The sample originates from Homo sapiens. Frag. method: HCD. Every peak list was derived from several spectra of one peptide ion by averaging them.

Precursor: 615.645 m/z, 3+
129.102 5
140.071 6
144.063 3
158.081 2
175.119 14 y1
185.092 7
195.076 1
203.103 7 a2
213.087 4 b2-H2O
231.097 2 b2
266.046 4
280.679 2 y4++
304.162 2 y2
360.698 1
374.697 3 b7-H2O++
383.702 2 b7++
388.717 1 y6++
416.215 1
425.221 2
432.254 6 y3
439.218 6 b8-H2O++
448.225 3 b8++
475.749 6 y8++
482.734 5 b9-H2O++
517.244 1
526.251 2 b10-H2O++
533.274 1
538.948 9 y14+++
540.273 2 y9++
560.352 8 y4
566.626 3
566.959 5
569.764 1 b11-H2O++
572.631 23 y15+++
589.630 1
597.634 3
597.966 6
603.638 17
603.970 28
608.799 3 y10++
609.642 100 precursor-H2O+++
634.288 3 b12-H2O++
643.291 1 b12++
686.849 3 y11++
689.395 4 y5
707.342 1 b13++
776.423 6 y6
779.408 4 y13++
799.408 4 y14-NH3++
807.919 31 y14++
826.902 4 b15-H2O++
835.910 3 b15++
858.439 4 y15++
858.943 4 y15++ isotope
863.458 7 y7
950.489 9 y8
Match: ETGGKRHESSSEKKER
Probability: 0.99
Other contenders: none in contention
PTMs: none | Elemental formula: C73H125N27O29 | Monoisotopic mass: 1843.9137 Da | Intensity explained: 75% | Bond coverage: 14 of 15 | Source protein: Filaggrin (FLG, P20930) | Location: 146-161 | Taxon: Homo sapiens | Order taken from the database: G4-K5